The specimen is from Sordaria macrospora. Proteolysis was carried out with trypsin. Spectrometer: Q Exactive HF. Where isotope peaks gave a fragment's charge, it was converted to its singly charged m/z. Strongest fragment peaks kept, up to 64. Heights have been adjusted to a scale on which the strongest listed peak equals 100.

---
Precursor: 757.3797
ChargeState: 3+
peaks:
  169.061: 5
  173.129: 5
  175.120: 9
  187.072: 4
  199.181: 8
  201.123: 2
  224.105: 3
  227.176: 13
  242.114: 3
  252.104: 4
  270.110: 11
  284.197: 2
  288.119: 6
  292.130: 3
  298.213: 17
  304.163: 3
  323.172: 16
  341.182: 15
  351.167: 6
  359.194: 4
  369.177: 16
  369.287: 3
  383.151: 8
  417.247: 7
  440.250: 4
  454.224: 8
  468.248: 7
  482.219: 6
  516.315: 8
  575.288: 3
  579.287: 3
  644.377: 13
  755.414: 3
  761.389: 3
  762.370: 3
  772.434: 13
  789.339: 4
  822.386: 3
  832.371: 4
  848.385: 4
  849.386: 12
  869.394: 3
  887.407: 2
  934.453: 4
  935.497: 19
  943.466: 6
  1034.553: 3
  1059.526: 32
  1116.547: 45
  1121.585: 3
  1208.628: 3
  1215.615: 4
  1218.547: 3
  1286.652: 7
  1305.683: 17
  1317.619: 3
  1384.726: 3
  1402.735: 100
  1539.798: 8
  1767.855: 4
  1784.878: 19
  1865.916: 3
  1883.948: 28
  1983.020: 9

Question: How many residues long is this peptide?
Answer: Residue count: 20.

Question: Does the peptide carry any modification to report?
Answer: None to report.

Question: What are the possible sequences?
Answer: EGTVVMNHPPSSVYQQVIER
ID confidence: almost certain

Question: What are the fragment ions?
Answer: y1 175.12, y2 304.16, y3 417.25, y4 516.32, y5 644.38, y6 772.43, y7 935.50, y7++ 468.25, y10 1208.63, y11 1305.68, y12 1402.74, y13 1539.80, y15 1784.88, y16 1883.95, y17 1983.02, b2 187.07, b3 288.12, y12-H2O 1384.73, y13-H2O++ 761.39, y15-NH3 1767.86, b2-H2O 169.06, b3-H2O 270.11, b4-H2O 369.18, b13-H2O 1317.62, b16-NH3++ 869.39, internal TV-CO 173.13, internal TV 201.12, internal YQ 292.13, internal MNH 383.15, internal VMNH 482.22

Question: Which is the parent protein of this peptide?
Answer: Eukaryotic translation initiation factor 3 subunit E (INT6, A0A8S9A3I4), residues 407 to 426.